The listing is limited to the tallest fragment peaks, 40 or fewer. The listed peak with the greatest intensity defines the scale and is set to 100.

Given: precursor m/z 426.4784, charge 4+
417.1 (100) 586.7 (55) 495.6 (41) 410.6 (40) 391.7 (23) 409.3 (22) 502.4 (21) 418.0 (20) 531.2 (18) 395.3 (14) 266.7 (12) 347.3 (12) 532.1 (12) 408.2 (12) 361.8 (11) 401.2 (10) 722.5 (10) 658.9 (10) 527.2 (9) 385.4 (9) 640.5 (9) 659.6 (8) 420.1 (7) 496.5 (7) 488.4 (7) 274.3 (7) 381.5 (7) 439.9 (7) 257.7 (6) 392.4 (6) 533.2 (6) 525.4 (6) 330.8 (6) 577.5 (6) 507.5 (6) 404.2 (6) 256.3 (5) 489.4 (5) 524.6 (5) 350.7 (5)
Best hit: RVEM(+15.99)PAKFPEDIVR
Estimated confidence: secure
Modified residues: oxidation on M4
Elemental formula: C75H123N21O22S
Precursor error: -1.6 ppm
Matched intensity: 25%
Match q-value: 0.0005
Measured neutral mass: 1701.884 Da
Assigned peaks:
266.7 b4++
274.3 y2
350.7 b6++
385.4 b3
391.7 y10+++
488.4 b8++
502.4 y4 or y8++
586.7 y10++
658.9 b11++

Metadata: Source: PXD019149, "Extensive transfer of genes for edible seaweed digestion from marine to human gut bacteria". Sample source (organism): Bacteroides thetaiotaomicron. The sample: strain: 3731. The digesting enzyme was trypsin. Which instrument and fragmentation? LTQ Orbitrap Classic and CID. Fragments were measured at unit resolution, so match them within 0.5 m/z.